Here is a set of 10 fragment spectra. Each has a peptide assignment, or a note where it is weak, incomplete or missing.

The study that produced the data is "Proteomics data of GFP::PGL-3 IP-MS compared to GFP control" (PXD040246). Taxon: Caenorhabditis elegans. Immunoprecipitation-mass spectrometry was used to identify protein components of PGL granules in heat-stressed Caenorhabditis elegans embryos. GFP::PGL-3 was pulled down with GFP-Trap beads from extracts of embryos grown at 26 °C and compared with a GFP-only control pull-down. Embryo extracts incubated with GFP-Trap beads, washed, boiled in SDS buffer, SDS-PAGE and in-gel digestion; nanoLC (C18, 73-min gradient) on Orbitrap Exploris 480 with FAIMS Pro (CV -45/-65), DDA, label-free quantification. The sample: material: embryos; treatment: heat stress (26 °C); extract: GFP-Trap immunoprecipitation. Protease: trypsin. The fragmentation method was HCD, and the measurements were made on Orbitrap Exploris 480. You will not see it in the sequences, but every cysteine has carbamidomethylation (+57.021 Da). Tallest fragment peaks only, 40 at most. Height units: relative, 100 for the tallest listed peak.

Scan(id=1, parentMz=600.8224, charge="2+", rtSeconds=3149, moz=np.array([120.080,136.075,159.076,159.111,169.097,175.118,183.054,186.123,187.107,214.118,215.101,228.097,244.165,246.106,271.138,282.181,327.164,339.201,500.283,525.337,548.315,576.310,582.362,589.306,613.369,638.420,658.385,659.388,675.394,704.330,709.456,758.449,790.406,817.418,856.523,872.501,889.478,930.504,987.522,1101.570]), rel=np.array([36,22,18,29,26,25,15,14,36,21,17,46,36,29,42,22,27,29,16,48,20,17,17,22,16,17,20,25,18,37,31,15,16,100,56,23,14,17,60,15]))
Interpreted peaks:
y1 +R	175.118
y4 +DLW	589.306
y5 +D	704.330
y6 +I	817.418
y7 +I	930.504
y8 +G	987.522
y9 +N	1101.570
b2 +VN	214.118
b3 +G	271.138
a2	186.123
Top hit: VNGIIDDLWR
How sure: 99%
Intensity explained: 32%; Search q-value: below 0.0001; Neutral mass: 1199.630 Da

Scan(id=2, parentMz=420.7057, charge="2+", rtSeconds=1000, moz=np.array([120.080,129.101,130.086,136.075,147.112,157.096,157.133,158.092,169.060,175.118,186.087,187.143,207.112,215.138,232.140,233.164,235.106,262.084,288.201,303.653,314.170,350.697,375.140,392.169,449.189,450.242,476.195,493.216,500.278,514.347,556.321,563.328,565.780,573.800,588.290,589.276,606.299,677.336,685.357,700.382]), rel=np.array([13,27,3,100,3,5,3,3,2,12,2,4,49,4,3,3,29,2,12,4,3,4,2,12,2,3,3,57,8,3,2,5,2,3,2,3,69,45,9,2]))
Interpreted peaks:
y1 +R	175.118
y2 +G	232.140
y3 +C	392.169
y4 +T	493.216
y5 +I	606.299
y5^2	303.653
y6 +A	677.336
b2 +YA	235.106
y1-NH3	158.092
y3-NH3	375.140
y4-NH3	476.195
y5-H2O	588.290
y5-NH3	589.276
a2	207.112
internal IT-CO	187.143
internal IT	215.138
internal TC	262.084
imm(Y)	136.075
Top hit: YAITCGR
How sure: 99%
Intensity explained: 77%; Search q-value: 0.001; Neutral mass: 839.397 Da

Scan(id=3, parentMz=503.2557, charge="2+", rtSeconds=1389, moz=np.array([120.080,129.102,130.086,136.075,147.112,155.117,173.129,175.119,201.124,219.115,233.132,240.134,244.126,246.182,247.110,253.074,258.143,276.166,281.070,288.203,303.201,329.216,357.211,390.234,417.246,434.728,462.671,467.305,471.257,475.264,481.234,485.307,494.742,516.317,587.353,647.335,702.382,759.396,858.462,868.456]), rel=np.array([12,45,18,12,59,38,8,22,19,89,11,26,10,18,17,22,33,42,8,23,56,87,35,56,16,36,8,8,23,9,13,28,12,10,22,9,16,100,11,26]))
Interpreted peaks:
y1 +R	175.119
y2 +I	288.203
y3 +E	417.246
y4 +V	516.317
y5 +A	587.353
y6 +D	702.382
y7 +G	759.396
y8 +V	858.462
b2 +M[+15.9949]V	247.110
b3-CH4SO	240.134
a2	219.115
p-CH4SO^2	471.257
p-NH3^2	494.742
Top hit: M[+15.9949]VGDAVEIR
How sure: 99%
Intensity explained: 35%; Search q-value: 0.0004; Neutral mass: 1004.497 Da

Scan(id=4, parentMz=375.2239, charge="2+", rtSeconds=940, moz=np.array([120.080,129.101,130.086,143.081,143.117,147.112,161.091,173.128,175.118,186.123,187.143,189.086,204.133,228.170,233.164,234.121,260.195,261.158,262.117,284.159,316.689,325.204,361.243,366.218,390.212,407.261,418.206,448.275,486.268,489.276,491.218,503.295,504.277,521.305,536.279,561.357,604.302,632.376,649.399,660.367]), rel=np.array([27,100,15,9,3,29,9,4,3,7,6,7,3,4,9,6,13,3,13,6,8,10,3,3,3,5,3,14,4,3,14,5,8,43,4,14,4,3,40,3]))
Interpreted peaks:
y1 +K	147.112
y2 +L	260.195
y3 +T	361.243
y4 +S	448.275
y5 +I	561.357
b2 +ST	189.086
y1-H2O	129.101
y1-NH3	130.086
b3-H2O	284.159
a2	161.091
p-H2O^2	366.218
Top hit: STISTLK
How sure: 95%
Intensity explained: 45%; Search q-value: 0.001; Neutral mass: 748.433 Da

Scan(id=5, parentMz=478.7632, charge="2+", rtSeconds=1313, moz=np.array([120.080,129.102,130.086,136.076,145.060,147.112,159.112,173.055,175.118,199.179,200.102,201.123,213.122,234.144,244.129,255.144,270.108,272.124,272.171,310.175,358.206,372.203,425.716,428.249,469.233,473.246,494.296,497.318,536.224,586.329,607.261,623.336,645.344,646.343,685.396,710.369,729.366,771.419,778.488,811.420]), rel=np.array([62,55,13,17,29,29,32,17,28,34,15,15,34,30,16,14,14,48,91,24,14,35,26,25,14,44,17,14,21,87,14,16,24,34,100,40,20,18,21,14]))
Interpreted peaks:
y1 +R	175.118
y2 +P	272.171
y4 +SN	473.246
y5 +L	586.329
y6 +V	685.396
b2 +DG	173.055
b3 +V	272.124
y2-NH3	255.144
a2	145.060
a3	244.129
Top hit: DGVVLSNPR
How sure: 99%
Intensity explained: 39%; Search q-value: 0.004; Neutral mass: 955.512 Da

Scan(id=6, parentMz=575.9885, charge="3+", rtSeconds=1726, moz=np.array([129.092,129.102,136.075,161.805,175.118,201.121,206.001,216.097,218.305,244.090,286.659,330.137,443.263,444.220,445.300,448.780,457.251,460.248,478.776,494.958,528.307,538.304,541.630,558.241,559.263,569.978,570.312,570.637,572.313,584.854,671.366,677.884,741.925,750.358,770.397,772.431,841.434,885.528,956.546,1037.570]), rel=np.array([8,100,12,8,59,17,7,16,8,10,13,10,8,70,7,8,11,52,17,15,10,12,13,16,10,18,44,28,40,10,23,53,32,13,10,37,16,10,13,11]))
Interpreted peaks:
y1 +R	175.118
y4 +PGD	444.220
y5 +K	572.313
y5^2	286.659
y6 +V	671.366
y7 +T	772.431
y8 +L	885.528
y8^2	443.263
y9 +A	956.546
y9^2	478.776
y10^2 +V	528.307
y11^2 +L	584.854
y13^2 +GE	677.884
y14^2 +K	741.925
y14^3	494.958
b2 +NE	244.090
b5 +KGE	558.241
b7 +LV	770.397
b8 +A	841.434
y3-NH3	330.137
b10-H2O	1037.570
a2	216.097
p-H2O^3	569.978
p-NH3^3	570.312
internal TV	201.121
Top hit: NEKGELVALTVKPGDR
How sure: 99%
Intensity explained: 66%; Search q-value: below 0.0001; Neutral mass: 1724.944 Da

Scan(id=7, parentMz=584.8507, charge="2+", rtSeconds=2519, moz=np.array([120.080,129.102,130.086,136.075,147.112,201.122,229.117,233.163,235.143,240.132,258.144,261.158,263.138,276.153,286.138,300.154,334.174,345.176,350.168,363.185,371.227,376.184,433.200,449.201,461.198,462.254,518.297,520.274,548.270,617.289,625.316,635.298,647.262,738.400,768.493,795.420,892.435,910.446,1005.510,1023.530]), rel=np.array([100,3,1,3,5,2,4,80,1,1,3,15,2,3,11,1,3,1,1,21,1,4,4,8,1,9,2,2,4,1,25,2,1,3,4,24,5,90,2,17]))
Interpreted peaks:
y1 +K	147.112
y7	768.493
b2 +ID	229.117
b3 +A	300.154
y1-H2O	129.102
y1-NH3	130.086
a2	201.122
Top hit: IDATPILLQGK
How sure: 90%
Intensity explained: 4%; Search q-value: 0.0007; Neutral mass: 1167.687 Da

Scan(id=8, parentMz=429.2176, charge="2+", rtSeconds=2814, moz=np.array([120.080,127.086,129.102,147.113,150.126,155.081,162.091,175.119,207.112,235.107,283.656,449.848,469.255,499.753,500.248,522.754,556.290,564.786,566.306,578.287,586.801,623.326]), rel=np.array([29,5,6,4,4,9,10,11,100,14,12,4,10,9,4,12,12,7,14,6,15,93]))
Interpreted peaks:
y1 +R	175.119
y3 +FF	469.255
y4 +P	566.306
y4^2	283.656
y5 +G	623.326
b2 +SF	235.107
a2	207.112
internal GP-CO	127.086
internal GP	155.081
imm(F)	120.080
Top hit: SFGPFFR
How sure: 95%
Intensity explained: 76%; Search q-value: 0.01; Neutral mass: 856.421 Da

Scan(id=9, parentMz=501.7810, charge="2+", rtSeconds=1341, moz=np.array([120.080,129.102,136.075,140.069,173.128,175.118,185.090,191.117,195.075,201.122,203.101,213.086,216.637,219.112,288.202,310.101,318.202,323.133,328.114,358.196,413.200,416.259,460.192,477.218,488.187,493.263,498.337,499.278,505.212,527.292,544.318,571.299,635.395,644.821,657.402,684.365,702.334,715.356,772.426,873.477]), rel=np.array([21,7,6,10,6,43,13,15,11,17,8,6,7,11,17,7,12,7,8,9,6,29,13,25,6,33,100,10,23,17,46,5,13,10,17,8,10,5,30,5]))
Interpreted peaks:
y1 +R	175.118
y2 +L	288.202
y4 +PL	498.337
y5 +H	635.395
y5^2	318.202
b5	505.212
b7 +PL	715.356
b5-NH3	488.187
a5	477.218
p-NH3^2	493.263
Top hit: [-17.0265]-QAANHPLLR
How sure: 80%
Other contenders: something else, 20%
Neutral mass: 1001.547 Da

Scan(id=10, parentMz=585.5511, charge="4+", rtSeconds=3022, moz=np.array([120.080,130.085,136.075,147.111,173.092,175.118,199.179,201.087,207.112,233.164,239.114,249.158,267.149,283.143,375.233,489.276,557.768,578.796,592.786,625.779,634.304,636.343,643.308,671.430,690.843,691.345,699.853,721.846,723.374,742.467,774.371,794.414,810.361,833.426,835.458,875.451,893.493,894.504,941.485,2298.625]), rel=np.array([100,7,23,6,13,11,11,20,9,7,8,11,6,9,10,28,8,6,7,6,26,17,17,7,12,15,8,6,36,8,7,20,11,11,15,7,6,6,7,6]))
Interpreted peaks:
y1 +R	175.118
y3 +TV	375.233
y4 +N	489.276
y5 +F	636.343
y6 +S	723.374
y7 +A	794.414
y8 +F	941.485
b2 +AE	201.087
b11^2	592.786
b12^2 +T	643.308
b13^2 +L	699.853
b12-H2O^2	634.304
b13-H2O^2	690.843
b13-NH3^2	691.345
a2	173.092
imm(F)	120.080
imm(Y)	136.075
Top hit: AEADKLHANYATLFASFNTVR
How sure: 99%
Intensity explained: 67%; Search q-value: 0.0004; Neutral mass: 2338.175 Da